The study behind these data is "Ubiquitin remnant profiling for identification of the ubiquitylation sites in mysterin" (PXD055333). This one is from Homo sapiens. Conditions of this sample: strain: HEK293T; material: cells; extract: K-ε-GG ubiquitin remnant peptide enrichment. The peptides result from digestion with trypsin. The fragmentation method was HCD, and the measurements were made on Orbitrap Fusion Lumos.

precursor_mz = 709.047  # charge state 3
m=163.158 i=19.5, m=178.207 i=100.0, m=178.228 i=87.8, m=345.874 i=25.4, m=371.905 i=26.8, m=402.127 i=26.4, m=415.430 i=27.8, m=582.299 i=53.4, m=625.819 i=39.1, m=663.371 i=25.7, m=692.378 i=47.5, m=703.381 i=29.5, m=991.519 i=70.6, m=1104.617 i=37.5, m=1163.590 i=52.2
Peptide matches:
1) LNHVAAGLVSPSLKSDTSSK(+114.04): 55%
2) LNHVAAGLVSPSLK(+114.04)SDTSSK: 5%
The fragments leave the site open.
Measured neutral mass: 2124.119 Da
Interpreted peaks (best match):
- 1163.59: y10
- 582.30: y10 2+
- 625.82: y11 2+
- 703.38: parent-NH3 3+